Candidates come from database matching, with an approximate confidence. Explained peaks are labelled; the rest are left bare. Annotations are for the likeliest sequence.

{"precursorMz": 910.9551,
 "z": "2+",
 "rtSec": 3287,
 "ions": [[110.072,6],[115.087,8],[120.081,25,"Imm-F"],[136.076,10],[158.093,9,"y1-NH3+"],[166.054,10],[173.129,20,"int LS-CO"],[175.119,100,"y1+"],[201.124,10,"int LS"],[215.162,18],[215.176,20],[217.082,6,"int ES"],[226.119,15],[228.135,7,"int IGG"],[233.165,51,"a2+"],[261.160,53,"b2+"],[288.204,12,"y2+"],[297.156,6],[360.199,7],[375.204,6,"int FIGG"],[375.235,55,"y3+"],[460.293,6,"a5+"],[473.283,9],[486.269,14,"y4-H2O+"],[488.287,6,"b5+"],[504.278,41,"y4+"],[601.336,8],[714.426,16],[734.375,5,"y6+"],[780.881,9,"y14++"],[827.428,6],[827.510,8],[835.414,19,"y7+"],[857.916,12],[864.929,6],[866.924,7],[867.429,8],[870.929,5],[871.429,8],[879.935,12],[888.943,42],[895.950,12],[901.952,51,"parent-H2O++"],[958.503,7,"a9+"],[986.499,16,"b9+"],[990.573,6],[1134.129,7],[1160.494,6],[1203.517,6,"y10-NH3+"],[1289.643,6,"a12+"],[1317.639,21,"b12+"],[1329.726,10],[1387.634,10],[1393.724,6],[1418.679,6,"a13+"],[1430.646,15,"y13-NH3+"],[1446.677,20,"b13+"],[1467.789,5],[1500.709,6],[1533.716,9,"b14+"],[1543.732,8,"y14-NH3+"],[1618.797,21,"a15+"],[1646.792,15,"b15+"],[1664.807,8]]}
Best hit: LFIGGLSFETTEESLR with a sodium ion in place of a proton (+21.982 Da); the site is not settled, probability 90%
Organism: Homo sapiens

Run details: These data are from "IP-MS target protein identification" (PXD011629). Antibody cross-linked to CNBr-activated Sepharose 4B, pull-down from membrane or nuclear extracts; target band excised from Coomassie-stained SDS-PAGE, in-gel digested; LC-MS/MS on Q Exactive or LTQ Orbitrap Velos. Cleavage enzyme: trypsin. Tandem mass spectra were obtained by HCD.